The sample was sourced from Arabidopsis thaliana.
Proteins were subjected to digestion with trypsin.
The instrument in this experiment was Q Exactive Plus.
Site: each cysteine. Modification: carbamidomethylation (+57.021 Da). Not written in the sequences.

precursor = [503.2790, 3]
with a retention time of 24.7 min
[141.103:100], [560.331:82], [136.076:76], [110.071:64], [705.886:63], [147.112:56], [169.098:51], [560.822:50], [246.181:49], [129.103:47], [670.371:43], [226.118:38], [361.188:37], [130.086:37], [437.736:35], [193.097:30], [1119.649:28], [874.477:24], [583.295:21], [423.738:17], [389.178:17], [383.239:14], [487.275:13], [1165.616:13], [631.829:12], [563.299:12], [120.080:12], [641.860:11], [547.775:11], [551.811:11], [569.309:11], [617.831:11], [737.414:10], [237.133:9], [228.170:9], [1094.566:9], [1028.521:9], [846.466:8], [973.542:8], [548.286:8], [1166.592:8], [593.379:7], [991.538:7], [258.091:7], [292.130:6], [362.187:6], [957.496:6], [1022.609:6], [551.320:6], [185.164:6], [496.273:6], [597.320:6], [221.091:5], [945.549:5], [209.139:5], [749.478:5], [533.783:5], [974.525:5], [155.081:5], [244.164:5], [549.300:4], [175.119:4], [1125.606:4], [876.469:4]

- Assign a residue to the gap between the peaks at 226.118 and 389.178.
  With a residue mass of 163.063, tyrosine (Y) matches the gap of 163.060.

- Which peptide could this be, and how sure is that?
  PAGYPCIRPIHVK, 99%

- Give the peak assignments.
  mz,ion
110.07,Imm-H
129.10,y1-H2O
130.09,y1-NH3
136.08,Imm-Y
141.10,a2
147.11,y1
169.10,b2
193.10,int GY-CO
221.09,int GY
226.12,b3
228.17,y2-H2O
246.18,y2
258.09,int PC
292.13,int AGY
361.19,a4
383.24,y3
389.18,b4
551.81,y9-NH3++
560.33,y9++
563.30,b10++
593.38,y5
631.83,b11++
641.86,y10++
670.37,y11++
705.89,y12++
737.41,int PCIRPI
749.48,y6
1022.61,y8
1119.65,y9
1125.61,b10

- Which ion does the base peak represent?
  For m/z 141.103, the assignment is a2: the first 2 residues (PA), charge 1+, minus CO.

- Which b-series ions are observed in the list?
  b2, b3, b4, b10 and b11.